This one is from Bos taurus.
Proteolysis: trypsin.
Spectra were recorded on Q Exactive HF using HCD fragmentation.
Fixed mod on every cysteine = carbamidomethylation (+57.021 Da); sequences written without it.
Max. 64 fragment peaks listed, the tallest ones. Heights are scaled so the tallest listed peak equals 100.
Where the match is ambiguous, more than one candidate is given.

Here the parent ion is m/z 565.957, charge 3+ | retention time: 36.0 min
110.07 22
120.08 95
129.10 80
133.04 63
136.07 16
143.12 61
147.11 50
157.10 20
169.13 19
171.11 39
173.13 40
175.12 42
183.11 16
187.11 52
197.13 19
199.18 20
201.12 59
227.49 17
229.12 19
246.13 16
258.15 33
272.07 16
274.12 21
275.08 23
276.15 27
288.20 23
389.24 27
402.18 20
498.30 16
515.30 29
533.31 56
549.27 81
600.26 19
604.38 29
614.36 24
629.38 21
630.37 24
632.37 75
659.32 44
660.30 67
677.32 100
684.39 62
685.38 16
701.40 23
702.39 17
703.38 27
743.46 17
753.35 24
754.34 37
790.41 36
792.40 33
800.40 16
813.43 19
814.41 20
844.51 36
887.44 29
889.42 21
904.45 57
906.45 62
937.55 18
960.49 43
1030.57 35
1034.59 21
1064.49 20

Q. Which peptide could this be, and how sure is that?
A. KLFGSVCNIQCLEK
Match confidence: 99%
Competing matches: none

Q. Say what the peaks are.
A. y5 = 677.32; imm F = 120.08; y4 = 549.27; y1-H2O = 129.10; b6 = 632.37; y5-NH3 = 660.30; imm C(cam) = 133.04; b8 = 906.45; y7 = 904.45; b5 = 533.31; internal SV = 187.11; y1 = 147.11; y5-H2O = 659.32; y6 = 790.41; b7 = 792.40; y2-H2O = 258.15; b5-H2O = 515.30; a6 = 604.38; y2 = 276.15; y3 = 389.24; b6-H2O = 614.36; internal CN = 275.08; internal CL = 274.12; b8-NH3 = 889.42; y8 = 1064.49; internal IQC = 402.18; internal CL-CO = 246.13